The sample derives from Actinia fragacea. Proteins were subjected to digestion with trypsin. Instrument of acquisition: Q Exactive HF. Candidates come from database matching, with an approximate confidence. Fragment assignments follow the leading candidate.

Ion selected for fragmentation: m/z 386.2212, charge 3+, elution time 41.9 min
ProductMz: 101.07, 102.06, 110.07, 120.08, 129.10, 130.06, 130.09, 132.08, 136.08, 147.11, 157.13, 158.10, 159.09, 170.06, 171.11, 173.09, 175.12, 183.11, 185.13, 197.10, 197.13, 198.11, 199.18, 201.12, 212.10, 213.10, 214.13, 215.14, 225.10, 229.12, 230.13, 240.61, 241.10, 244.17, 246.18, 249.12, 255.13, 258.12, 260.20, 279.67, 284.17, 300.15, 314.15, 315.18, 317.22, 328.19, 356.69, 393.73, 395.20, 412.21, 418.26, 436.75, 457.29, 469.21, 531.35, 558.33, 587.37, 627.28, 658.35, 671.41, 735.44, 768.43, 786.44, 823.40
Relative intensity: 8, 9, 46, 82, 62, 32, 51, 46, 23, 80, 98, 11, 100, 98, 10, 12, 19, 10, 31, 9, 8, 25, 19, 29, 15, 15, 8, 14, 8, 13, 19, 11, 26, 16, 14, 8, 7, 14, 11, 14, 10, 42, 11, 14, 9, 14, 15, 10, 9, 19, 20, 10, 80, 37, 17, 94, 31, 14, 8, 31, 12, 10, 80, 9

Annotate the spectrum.
- 147.11: y1 +K
- 244.17: y2 +P
- 457.29: y4 +GR
- 558.33: y5 +T
- 279.67: y5^2+
- 671.41: y6 +L
- 786.44: y7 +D
- 393.73: y7^2+
- 258.12: b2 +WA
- 129.10: y1-H2O
- 130.09: y1-NH3
- 768.43: y7-H2O
- 230.13: a2
- 300.15: int AID
- 315.18: int TGR
- 159.09: immonium W

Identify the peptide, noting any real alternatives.
WAIDLTGRPK
Conf.: confident